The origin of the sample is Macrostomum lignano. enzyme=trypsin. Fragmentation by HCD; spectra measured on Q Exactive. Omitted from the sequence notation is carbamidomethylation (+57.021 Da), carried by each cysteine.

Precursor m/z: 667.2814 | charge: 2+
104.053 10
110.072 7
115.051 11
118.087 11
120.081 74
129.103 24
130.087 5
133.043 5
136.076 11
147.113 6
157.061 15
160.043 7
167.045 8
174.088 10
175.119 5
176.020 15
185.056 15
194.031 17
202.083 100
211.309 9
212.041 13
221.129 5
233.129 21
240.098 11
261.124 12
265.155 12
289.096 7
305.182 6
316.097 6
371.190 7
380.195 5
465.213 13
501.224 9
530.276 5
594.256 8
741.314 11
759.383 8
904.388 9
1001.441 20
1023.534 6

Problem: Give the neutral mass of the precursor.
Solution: M = (m/z − 1.00728) × 2 = 1332.548 Da.

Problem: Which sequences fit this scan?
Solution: SNMPYFECSAK [0.99]

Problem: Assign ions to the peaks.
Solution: 104.053 -> immonium M | 120.081 -> immonium F | 129.103 -> y(1)-H2O | 130.087 -> y(1)-NH3 | 133.043 -> immonium C(cam) | 136.076 -> immonium Y | 147.113 -> y(1) | 174.088 -> a(2) | 185.056 -> b(2)-NH3 | 202.083 -> b(2) | 233.129 -> int PY-CO | 261.124 -> int PY | 305.182 -> y(3) | 316.097 -> b(3)-NH3 | 465.213 -> y(4) | 501.224 -> y(8) 2+ | 594.256 -> y(5) | 904.388 -> y(7) | 1001.441 -> y(8)

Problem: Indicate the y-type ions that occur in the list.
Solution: y1, y3, y4, y5, y7 and y8.

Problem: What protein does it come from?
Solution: Ras-related protein Rab-7b (A0A1I8HID6), residues 371 to 381; number of other genes with the same peptide: 6.

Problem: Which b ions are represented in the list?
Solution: b2.